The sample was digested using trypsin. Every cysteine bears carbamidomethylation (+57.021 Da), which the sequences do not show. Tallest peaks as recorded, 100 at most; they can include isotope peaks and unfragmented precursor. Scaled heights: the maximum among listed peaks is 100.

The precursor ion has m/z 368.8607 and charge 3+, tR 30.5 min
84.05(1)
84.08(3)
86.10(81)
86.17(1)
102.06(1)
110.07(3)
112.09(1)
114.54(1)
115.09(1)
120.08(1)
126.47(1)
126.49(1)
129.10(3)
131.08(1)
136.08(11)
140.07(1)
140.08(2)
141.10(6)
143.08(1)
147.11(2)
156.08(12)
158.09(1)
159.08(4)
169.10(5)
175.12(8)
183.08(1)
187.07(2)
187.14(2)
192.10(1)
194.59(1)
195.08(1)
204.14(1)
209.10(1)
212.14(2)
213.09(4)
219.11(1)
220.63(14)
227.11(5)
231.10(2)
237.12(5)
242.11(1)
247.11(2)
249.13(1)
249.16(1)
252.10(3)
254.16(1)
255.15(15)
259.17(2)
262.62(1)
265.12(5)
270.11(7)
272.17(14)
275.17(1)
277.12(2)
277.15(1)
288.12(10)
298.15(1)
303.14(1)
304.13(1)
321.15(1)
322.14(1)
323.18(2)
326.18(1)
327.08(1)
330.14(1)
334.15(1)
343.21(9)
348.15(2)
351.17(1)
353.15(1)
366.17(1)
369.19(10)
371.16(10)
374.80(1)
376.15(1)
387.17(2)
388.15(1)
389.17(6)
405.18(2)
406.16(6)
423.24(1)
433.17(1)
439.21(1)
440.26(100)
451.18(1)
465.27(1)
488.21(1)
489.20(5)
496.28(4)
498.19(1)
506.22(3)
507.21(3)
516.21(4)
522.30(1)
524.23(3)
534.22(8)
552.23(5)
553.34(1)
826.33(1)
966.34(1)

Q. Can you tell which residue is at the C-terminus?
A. R = arginine.

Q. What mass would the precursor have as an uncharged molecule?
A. 1103.560 Da, found by subtracting 1.00728 from the m/z and multiplying the difference by 3.

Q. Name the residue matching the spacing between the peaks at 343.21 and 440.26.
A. Subtraction gives 97.05, which matches the residue mass of proline (P) (97.05).

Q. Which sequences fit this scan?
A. TGETYIPAPR
Chance of being right: 0.99

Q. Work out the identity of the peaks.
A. y1 = 175.12; y2 = 272.17; y3 = 343.21; y4 = 440.26; y4++ = 220.63; b2 = 159.08; b3 = 288.12; b4 = 389.17; b5 = 552.23; y1-NH3 = 158.09; y2-H2O = 254.16; y2-NH3 = 255.15; y3-NH3 = 326.18; y4-NH3 = 423.24; b3-H2O = 270.11; b4-H2O = 371.16; b5-H2O = 534.22; a2 = 131.08; a5 = 524.23; PA-CO internal = 141.10; PA internal = 169.10; GE internal = 187.07; ET-H2O internal = 213.09; ET internal = 231.10; TY-CO internal = 237.12; TY-H2O internal = 247.11; TY internal = 265.12; GETY internal = 451.18; imm(E-H2O) = 84.05; imm(L/I) = 86.10; imm(E) = 102.06; imm(R-NH3) = 112.09; imm(Y) = 136.08

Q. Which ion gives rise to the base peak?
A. Identity of m/z 440.26: y4 - the last 4 residues (PAPR), charge 1+.

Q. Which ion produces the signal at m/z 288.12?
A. The peak at m/z 288.12 belongs to b3, i.e. the first 3 residues (TGE), charge 1+.

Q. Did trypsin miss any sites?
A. No missed sites.

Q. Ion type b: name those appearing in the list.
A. b2, b3, b4 and b5.